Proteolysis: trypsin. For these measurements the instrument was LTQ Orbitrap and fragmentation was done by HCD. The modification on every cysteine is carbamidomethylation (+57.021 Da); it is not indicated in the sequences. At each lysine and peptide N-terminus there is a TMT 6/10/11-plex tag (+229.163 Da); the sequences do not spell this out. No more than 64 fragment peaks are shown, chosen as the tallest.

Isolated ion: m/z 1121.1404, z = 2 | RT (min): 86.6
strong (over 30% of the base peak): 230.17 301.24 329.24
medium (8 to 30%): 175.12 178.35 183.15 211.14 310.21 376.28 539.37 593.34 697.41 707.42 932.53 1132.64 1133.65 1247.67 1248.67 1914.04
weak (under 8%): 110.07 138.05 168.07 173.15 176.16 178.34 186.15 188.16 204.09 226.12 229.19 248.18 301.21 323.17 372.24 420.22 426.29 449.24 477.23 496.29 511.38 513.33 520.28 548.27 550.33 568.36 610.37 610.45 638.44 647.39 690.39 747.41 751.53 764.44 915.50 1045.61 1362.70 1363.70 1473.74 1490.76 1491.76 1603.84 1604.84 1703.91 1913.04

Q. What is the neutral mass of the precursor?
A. Computed: 2240.266 Da. Method: (m/z − 1.00728) × 2.

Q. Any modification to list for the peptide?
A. No, nothing to report.

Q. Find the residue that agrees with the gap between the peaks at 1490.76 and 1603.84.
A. The distance between the peaks is 113.08, which fits the residue mass of leucine or isoleucine (L/I), 113.08.

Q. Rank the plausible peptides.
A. VPIVIQDDSLPAGPPPQIR (confidence 99%)

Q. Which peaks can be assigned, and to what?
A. 230.17 (tag ion) | 301.24 (a1+) | 329.24 (b1+) | 1133.65 (y11+ 13C) | 1132.64 (y11+) | 932.53 (y9+) | 310.21 (int PIV) | 1248.67 (y12+ 13C) | 707.42 (y6+) | 539.37 (b3+) | 175.12 (y1+) | 593.34 (y5-NH3+) | 1247.67 (y12+) | 638.44 (b4+) | 226.12 (int PAG) | 690.39 (y6-NH3+) | 1491.76 (y14+ 13C) | 426.29 (b2+) | 764.44 (y7+) | 915.50 (y9-NH3+) | 747.41 (y7-NH3+) | 1363.70 (y13+ 13C) | 420.22 (int PPPQ) | 511.38 (a3+) | 323.17 (int PPQ) | 1362.70 (y13+) | 1603.84 (y15+) | 1045.61 (y10+) | 610.37 (y5+) | 751.53 (b5+) | 1473.74 (y14-NH3+) | 1490.76 (y14+) | 1913.04 (y18+) | 496.29 (y4-NH3+) | 610.45 (a4+)

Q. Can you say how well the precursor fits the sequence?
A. Theoretical m/z = 1121.1439, thus error = -3.1 ppm.

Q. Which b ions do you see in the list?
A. b1, b2, b3, b4 and b5.

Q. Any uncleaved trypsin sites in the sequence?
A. No missed cleavages.

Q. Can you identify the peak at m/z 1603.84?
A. The ion at m/z 1603.84 is y15+, corresponding to the last 15 residues (IQDDSLPAGPPPQIR), charge 1+.